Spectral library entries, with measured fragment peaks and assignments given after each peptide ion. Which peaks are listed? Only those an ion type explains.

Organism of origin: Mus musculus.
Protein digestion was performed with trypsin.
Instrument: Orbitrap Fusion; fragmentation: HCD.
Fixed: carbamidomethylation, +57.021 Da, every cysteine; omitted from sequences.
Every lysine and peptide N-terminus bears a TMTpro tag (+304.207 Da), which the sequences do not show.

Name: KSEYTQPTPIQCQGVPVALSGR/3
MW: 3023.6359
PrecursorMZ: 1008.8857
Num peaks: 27
175.120 80 y1
183.150 103 internal-PI-CO
211.144 99 internal-PI
319.173 119 y3
339.203 104 internal-PIQ
432.259 72 y4
477.302 187 b3(2+)
503.295 211 y5
558.833 97 b4(2+)
609.356 266 b5(2+)
664.380 197 b6-H2O(2+)
673.387 999 b6(2+)
699.416 823 y7
741.401 88 y14(2+)
763.432 78 b8-H2O(2+)
763.931 114 b8-NH3(2+)
772.435 400 b8(2+)
798.481 78 y8
855.505 346 y9
877.504 143 b10(2+)
983.568 106 y10
1143.596 245 y11
1217.707 149 b5
1271.656 216 y12
1345.771 252 b6
1481.791 364 y14
1679.897 222 y16
P(correct): 99%

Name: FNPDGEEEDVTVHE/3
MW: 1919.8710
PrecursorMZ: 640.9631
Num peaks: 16
102.055 228 immonium E
110.071 272 immonium H
120.081 109 immonium F
267.110 109 y2-H2O
270.109 121 internal-PDG
285.120 648 y2
305.216 314 intact tag
384.188 89 y3
424.291 76 a1
452.284 319 b1
485.238 125 y4
538.334 97 a2
566.329 999 b2
699.332 79 y6
778.409 110 b4
828.376 88 y7
P(correct): 99%

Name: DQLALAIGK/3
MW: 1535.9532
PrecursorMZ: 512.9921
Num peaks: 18
157.134 115 internal-LA-CO
185.129 80 internal-LA
305.215 46 intact tag
420.242 131 b1
451.321 169 y1
508.343 884 y2
520.307 36 a2
548.301 619 b2
621.427 254 y3
633.390 61 a3
661.386 464 b3
692.463 100 y4
704.428 57 a4
732.422 999 b4
805.548 30 y5
817.515 20 a5
845.506 173 b5
916.544 165 b6
P(correct): 99%

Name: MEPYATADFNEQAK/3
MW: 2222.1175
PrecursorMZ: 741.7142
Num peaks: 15
101.071 148 immonium Q
120.081 305 immonium F
136.076 153 immonium Y
305.216 214 intact tag
436.256 117 b1
451.322 999 y1
522.359 593 y2
565.300 499 b2
650.418 187 y3
699.869 127 y10(2+)
825.416 232 b4
896.455 211 b5
897.456 216 b5 M+1
1183.567 135 b8
1184.573 145 b8 M+1
P(correct): 99%